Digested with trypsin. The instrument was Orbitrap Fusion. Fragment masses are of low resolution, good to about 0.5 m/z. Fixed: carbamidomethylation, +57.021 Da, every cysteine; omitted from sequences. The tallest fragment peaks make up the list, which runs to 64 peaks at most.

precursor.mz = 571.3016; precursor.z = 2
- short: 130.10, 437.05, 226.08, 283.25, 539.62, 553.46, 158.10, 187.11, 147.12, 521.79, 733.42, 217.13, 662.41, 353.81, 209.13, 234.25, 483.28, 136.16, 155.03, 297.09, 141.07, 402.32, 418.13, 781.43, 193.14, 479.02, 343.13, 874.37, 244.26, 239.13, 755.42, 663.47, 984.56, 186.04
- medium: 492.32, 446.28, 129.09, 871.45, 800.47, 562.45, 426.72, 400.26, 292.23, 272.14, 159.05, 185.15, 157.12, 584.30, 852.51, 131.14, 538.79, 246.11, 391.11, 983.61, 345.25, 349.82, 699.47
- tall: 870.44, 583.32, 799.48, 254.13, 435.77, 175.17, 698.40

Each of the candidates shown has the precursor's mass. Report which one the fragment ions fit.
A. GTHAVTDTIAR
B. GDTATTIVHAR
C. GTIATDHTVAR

Pick C, GTIATDHTVAR. Matched fragment ions of the b and y series: 5 for A, 4 for B and 17 for C.

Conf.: 0.99
Interpreted peaks: [(131.14, "a2"), (141.07, "b2-H2O"), (157.12, "y1-H2O"), (159.05, "b2"), (175.17, "y1"), (244.26, "a3"), (246.11, "y2"), (254.13, "b3-H2O"), (272.14, "b3"), (292.23, "y5^2+"), (343.13, "b4"), (345.25, "y3"), (349.82, "y6^2+"), (400.26, "y7^2+"), (435.77, "y8^2+"), (446.28, "y4"), (483.28, "y9-H2O^2+"), (492.32, "y9^2+"), (562.45, "precursor-H2O^2+"), (583.32, "y5"), (584.30, "y5 13C"), (698.40, "y6"), (699.47, "y6 13C"), (781.43, "y7-H2O"), (799.48, "y7"), (800.47, "y7 13C"), (870.44, "y8"), (871.45, "y8 13C"), (983.61, "y9"), (984.56, "y9 13C")]